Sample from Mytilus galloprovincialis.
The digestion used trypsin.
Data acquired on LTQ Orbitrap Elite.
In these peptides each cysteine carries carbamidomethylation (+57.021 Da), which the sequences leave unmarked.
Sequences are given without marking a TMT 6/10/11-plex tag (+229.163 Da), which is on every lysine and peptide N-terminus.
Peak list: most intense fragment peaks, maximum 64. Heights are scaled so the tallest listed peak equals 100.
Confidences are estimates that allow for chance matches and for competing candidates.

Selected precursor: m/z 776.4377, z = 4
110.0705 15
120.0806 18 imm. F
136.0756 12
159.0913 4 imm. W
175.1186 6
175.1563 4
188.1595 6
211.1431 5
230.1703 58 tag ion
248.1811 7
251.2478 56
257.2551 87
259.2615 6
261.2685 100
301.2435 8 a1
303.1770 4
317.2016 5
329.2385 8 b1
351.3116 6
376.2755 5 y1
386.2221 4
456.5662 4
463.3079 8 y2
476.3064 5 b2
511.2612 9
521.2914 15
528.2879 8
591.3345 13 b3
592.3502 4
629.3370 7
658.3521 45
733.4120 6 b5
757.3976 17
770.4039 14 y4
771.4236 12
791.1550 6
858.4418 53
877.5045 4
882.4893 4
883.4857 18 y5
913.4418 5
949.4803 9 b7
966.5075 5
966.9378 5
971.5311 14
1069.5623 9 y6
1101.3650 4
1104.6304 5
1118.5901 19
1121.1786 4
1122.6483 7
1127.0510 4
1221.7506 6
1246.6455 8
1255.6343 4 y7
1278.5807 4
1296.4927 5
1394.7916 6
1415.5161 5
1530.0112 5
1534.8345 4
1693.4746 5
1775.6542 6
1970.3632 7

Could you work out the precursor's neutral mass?
3101.722 Da, which is the difference m/z − 1.00728 multiplied by 4.

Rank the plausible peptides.
VFDAATDKPSKWWLCFSK, probability 99%

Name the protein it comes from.
Actin related protein 2/3 complex, subunit 3 (MGAL_10B004490, A0A8B6CW29), residues 130 to 147.

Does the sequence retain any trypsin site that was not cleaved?
1 missed: after K11.

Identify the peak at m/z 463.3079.
m/z 463.3079 is identified as y2, representing the last 2 residues (SK), charge 1+.

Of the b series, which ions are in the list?
b1, b2, b3, b5 and b7.